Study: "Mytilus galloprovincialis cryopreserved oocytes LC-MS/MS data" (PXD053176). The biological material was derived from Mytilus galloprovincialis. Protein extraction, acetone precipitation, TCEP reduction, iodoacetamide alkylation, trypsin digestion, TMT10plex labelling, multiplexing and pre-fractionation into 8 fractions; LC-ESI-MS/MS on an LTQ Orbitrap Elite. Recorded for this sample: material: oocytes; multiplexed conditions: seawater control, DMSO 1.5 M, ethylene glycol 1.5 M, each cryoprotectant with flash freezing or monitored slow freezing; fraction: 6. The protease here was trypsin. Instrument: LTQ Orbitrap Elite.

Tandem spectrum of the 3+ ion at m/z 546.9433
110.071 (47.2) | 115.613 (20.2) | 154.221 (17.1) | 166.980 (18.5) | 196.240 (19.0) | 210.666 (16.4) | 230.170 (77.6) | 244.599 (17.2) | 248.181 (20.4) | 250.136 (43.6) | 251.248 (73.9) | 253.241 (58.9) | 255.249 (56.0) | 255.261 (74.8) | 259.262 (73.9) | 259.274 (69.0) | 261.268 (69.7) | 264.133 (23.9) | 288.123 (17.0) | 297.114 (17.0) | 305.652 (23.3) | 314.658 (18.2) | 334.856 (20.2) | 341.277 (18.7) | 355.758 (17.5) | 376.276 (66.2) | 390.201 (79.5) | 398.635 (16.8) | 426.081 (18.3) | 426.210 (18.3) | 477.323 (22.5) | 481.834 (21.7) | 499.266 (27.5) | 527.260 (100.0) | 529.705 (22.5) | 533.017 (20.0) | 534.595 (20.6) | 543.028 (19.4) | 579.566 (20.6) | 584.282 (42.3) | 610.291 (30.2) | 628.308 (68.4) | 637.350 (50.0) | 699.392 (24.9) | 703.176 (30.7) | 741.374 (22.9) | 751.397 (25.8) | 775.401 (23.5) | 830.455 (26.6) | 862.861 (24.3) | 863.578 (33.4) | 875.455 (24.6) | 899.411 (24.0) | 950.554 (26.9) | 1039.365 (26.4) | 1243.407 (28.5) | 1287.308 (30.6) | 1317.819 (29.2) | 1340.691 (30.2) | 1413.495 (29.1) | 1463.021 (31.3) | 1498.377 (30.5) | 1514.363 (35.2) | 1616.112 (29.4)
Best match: (tmt)-C(cam)HTIM(ox)NC(cam)TK(tmt)
Match probability: 99%
Calculated monoisotopic mass: 1637.8093 Da
Error: -0.8 ppm
Matched intensity: 30%
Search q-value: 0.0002
Order not shown by the fragments: I4-M5
Fragment assignments:
110.071 (47.2) "immonium H" | 115.613 (20.2) "?" | 154.221 (17.1) "?" | 166.980 (18.5) "?" | 196.240 (19.0) "?" | 210.666 (16.4) "?" | 230.170 (77.6) "whole tag" | 244.599 (17.2) "?" | 248.181 (20.4) "?" | 250.136 (43.6) "?" | 251.248 (73.9) "?" | 253.241 (58.9) "?" | 255.249 (56.0) "?" | 255.261 (74.8) "?" | 259.262 (73.9) "?" | 259.274 (69.0) "?" | 261.268 (69.7) "?" | 264.133 (23.9) "b2^2" | 288.123 (17.0) "?" | 297.114 (17.0) "?" | 305.652 (23.3) "b3-H2O^2" | 314.658 (18.2) "b3^2" | 334.856 (20.2) "?" | 341.277 (18.7) "?" | 355.758 (17.5) "?" | 376.276 (66.2) "y1" | 390.201 (79.5) "b1" | 398.635 (16.8) "?" | 426.081 (18.3) "?" | 426.210 (18.3) "?" | 477.323 (22.5) "y2" | 481.834 (21.7) "?" | 499.266 (27.5) "a2" | 527.260 (100.0) "b2" | 529.705 (22.5) "?" | 533.017 (20.0) "?" | 534.595 (20.6) "?" | 543.028 (19.4) "?" | 579.566 (20.6) "?" | 584.282 (42.3) "?" | 610.291 (30.2) "b3-H2O" | 628.308 (68.4) "b3" | 637.350 (50.0) "y3" | 699.392 (24.9) "?" | 703.176 (30.7) "?" | 741.374 (22.9) "?" | 751.397 (25.8) "y4" | 775.401 (23.5) "?" | 830.455 (26.6) "?" | 862.861 (24.3) "?" | 863.578 (33.4) "?" | 875.455 (24.6) "?" | 899.411 (24.0) "?" | 950.554 (26.9) "?" | 1039.365 (26.4) "?" | 1243.407 (28.5) "?" | 1287.308 (30.6) "?" | 1317.819 (29.2) "?" | 1340.691 (30.2) "?" | 1413.495 (29.1) "?" | 1463.021 (31.3) "?" | 1498.377 (30.5) "?" | 1514.363 (35.2) "?" | 1616.112 (29.4) "?"